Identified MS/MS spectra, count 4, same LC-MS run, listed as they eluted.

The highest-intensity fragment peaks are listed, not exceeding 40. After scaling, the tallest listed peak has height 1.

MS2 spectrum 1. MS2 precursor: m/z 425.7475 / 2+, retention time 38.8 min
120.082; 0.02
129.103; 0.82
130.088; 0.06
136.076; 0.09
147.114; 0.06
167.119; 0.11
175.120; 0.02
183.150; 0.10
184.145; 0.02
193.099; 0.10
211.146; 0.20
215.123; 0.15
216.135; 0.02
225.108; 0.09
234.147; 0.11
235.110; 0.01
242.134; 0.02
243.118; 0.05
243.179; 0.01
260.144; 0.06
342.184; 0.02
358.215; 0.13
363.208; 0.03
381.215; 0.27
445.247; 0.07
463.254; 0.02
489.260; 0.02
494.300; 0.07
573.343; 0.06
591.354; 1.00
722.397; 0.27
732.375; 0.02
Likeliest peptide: KMPLFSK 0.99
Peak assignments: 120.082 (imm(F)) | 129.103 (y1-H2O) | 130.088 (y1-NH3) | 147.114 (y1) | 183.150 (int PL-CO) | 211.146 (int PL) | 216.135 (y2-H2O) | 234.147 (y2) | 235.110 (int FS) | 242.134 (b2-H2O) | 243.118 (b2-NH3) | 260.144 (b2) | 342.184 (int MPL) | 358.215 (int PLF) | 363.208 (y3-H2O) | 381.215 (y3) | 445.247 (int PLFS) | 494.300 (y4) | 573.343 (y5-H2O) | 591.354 (y5) | 722.397 (y6)

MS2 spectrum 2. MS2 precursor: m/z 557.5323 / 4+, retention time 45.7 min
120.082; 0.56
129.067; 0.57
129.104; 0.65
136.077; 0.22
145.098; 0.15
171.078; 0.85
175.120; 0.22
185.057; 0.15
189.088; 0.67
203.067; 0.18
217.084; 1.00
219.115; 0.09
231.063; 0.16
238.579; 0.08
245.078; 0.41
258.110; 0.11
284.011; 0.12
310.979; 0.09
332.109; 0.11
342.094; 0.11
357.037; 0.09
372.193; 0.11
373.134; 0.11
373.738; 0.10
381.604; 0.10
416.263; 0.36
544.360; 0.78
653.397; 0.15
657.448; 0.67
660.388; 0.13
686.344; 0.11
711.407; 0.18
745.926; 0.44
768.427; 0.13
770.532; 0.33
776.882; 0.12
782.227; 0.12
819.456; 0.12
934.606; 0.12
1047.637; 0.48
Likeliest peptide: TDDEQFADEKNYLIKQIR as its M+1 isotope 0.90
Peak assignments: 120.082 (imm(F)) | 136.077 (imm(Y)) | 175.120 (y1) | 189.088 (a2) | 203.067 (int DD-CO) | 217.084 (b2) | 219.115 (int FA) | 231.063 (int DD) | 245.078 (int DE) | 258.110 (int EQ) | 332.109 (b3) | 372.193 (int EKN) | 373.134 (int DEQ) | 416.263 (y3) | 544.360 (y4) | 657.448 (y5) | 745.926 (y12^2+) | 770.532 (y6) | 819.456 (y13^2+) | 1047.637 (y8)

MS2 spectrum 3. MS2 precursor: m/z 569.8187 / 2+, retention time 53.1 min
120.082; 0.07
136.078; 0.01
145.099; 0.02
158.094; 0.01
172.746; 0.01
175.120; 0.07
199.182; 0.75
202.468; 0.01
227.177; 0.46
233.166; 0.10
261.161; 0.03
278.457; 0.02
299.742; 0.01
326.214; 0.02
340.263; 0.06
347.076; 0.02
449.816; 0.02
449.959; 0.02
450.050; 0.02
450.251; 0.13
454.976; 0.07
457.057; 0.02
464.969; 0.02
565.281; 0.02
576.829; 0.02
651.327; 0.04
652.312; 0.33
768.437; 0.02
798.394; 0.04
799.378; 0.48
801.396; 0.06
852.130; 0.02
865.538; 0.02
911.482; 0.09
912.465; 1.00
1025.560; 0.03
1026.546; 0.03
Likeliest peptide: IILFSN(deam)QFR 0.98
Peak assignments: 120.082 (imm(F)) | 158.094 (y1-NH3) | 175.120 (y1) | 199.182 (a2) | 227.177 (b2) | 233.166 (int LF-CO) | 261.161 (int LF) | 340.263 (b3) | 450.251 (y3) | 565.281 (y4) | 652.312 (y5) | 799.378 (y6) | 912.465 (y7) | 1025.560 (y8)

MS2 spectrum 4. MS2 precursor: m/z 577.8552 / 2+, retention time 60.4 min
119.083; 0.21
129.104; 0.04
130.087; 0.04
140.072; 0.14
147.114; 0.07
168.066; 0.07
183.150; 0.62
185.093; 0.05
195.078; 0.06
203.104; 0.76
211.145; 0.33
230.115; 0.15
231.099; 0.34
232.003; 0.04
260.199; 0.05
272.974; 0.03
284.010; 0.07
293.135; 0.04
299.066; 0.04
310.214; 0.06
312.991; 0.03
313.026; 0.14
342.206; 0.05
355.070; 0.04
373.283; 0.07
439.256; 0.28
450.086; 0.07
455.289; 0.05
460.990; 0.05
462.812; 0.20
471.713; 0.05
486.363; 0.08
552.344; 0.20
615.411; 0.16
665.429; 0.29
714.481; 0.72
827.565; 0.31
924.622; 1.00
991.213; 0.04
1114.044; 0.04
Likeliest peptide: TQ(deam)PIVEILLK 0.99
Peak assignments: 129.104 (y1-H2O) | 130.087 (y1-NH3) | 147.114 (y1) | 183.150 (int PI-CO) | 203.104 (a2) | 211.145 (int PI) | 231.099 (b2) | 260.199 (y2) | 310.214 (int PIV) | 342.206 (int IVE) | 373.283 (y3) | 439.256 (int Q(deam)PIV) | 455.289 (int IVEI) | 462.812 (y8^2+) | 486.363 (y4) | 552.344 (int PIVEI) | 615.411 (y5) | 665.429 (int PIVEIL) | 714.481 (y6) | 827.565 (y7) | 924.622 (y8)

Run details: The sample was sourced from Homo sapiens. Cleaved with trypsin. The fragments were produced by HCD.